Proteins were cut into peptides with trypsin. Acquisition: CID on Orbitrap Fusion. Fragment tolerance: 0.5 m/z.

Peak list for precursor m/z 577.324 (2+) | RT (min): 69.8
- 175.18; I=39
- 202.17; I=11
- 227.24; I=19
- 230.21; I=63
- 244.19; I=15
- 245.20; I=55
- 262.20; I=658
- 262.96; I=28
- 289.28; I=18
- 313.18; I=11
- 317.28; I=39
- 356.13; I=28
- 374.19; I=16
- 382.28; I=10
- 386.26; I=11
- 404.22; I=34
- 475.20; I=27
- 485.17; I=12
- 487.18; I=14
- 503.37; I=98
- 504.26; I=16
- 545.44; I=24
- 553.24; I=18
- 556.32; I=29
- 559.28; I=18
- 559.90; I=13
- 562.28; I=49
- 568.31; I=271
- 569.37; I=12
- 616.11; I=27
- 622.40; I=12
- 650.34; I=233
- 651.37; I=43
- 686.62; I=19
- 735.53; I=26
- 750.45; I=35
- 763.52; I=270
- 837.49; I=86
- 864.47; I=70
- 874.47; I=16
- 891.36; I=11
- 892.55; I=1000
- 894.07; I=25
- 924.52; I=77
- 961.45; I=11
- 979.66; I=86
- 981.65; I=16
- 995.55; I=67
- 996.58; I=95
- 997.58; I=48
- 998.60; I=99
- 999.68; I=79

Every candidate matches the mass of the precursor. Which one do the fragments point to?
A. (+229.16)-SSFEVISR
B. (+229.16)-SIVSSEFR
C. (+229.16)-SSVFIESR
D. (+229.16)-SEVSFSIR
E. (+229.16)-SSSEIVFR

Best fit: C
Matching b and y ions: 8 for A, 6 for B, 11 for C, 5 for D and 6 for E.

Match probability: 99%
Fragment ions: 175.18 y1 | 262.20 y2 | 750.45 y6 | 837.49 y7 | 317.28 b1 | 404.22 b2 | 503.37 b3 | 650.34 b4 | 763.52 b5 | 892.55 b6 | 979.66 b7 | 245.20 y2-NH3 | 735.53 a5 | 864.47 a6 | 568.31 parent-H2O(2+) | 504.26 b3 isotope